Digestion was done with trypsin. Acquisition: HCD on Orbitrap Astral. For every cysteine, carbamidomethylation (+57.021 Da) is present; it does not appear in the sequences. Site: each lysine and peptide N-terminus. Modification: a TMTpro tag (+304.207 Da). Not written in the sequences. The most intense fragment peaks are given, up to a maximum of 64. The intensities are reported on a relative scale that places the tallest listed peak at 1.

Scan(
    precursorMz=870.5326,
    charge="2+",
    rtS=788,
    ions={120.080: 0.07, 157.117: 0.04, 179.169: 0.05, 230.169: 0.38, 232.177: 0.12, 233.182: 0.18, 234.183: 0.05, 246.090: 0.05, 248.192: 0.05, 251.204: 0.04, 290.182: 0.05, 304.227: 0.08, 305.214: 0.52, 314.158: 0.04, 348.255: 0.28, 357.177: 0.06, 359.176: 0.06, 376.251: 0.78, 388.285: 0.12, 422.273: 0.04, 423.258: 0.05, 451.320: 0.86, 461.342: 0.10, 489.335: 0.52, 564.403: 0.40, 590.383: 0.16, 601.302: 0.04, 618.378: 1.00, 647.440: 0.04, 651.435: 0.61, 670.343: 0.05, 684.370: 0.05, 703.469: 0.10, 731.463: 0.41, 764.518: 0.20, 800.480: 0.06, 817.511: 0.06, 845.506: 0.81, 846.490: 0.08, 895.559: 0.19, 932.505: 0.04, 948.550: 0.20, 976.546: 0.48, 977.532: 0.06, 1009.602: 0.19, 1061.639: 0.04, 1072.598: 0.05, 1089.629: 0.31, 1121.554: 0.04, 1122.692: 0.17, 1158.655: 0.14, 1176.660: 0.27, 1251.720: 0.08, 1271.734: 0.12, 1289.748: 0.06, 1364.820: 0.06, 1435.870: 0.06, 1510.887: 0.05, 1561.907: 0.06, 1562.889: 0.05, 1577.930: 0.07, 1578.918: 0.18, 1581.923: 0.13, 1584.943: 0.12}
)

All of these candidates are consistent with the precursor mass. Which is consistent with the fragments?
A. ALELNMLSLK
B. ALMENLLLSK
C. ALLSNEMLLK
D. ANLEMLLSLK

Choose A, ALELNMLSLK. b and y ions matched to peaks: 18 for A, 10 for B, 8 for C and 10 for D.

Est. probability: 99%
Ions assigned: 246.090 internal-NM | 305.214 cleaved tag | 348.255 a1 | 357.177 internal-ELN | 359.176 internal-LNM | 376.251 b1 | 451.320 y1 | 461.342 a2 | 489.335 b2 | 564.403 y2 | 590.383 a3 | 618.378 b3 | 651.435 y3 | 703.469 a4 | 731.463 b4 | 764.518 y4 | 817.511 a5 | 845.506 b5 | 895.559 y5 | 948.550 a6 | 976.546 b6 | 1009.602 y6 | 1061.639 a7 | 1072.598 b7-NH3 | 1089.629 b7 | 1122.692 y7 | 1158.655 b8-H2O | 1176.660 b8 | 1251.720 y8 | 1271.734 b9-H2O | 1289.748 b9 | 1364.820 y9